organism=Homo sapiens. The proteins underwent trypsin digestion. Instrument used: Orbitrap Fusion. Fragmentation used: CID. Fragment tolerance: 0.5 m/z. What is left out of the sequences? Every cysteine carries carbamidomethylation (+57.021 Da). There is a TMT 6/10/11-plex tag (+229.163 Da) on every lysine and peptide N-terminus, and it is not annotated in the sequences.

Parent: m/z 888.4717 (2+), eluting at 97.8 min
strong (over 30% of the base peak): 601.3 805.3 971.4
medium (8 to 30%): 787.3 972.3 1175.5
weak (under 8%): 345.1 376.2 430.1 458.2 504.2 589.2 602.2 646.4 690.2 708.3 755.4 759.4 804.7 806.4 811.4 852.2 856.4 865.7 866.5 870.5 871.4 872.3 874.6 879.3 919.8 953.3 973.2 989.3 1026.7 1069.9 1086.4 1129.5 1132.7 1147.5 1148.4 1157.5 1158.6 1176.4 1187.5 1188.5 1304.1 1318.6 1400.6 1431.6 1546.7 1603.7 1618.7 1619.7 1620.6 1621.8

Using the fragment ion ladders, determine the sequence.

Neutral precursor mass: 1774.929 Da, from m/z 888.4717 at charge 2+.

y ladder from the C-terminus, baseline water + proton = 19.018:
y1 376.2: +357.2 = K(+229.16)
y2 504.2: +128.0 = Q
y3 601.3: +97.1 = P
y4 787.3: +186.0 = W
y6 971.4: +184.1 = a mass that would fit A + L/I, or P + S
y7 1086.4: +115.0 = D
y8 1187.5: +101.1 = T
y9 1318.6: +131.1 = M
y10 1431.6: +113.0 = L/I
The last y ion falls 344.3 short of MH+, which corresponds to D with the terminal +229.16

b fragments, read from the N-terminus, starting with one proton (1.007):
b1 345.1: +344.1 = D with the terminal +229.16
b2 458.2: +113.1 = L/I
b3 589.2: +131.0 = M
b4 690.2: +101.0 = T
b5 805.3: +115.1 = D
b7 989.3: +184.0 = a mass that would fit A + L/I, or P + S
b8 1175.5: +186.2 = W
b10 1400.6: +225.1 = a mass that would fit P + Q
Mass difference, last b ion to MH+ minus H2O: 357.3 = K(+229.16)

So far the sequence reads DLMTD[184.0]WPQK, with masses in place of the unread parts. Mass does not tell L from I, so L stands for either.

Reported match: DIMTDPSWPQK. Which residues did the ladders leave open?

PS accounts for the 184.0 gap (calc. 184.085).
Calculated mass 1774.933 Da; observed 1774.929 Da.

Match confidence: very high, 99%
Annotated peaks: y1 +K 376.2 | y2 +Q 504.2 | y3 +P 601.3 | y4 +W 787.3 | y6 +PS 971.4 | y7 +D 1086.4 | y8 +T 1187.5 | y9 +M 1318.6 | y10 +I 1431.6 | b1 +D 345.1 | b2 +I 458.2 | b3 +M 589.2 | b4 +T 690.2 | b5 +D 805.3 | b7 +PS 989.3 | b8 +W 1175.5 | b10 +PQ 1400.6 | y5-H2O 856.4 | y6-H2O 953.3 | b8-H2O 1157.5 | a8 1147.5 | parent-H2O++ 879.3 | y3 M+1 602.2 | b5 M+1 806.4 | y6 M+1 972.3 | b8-H2O M+1 1158.6 | b8 M+1 1176.4 | y8 M+1 1188.5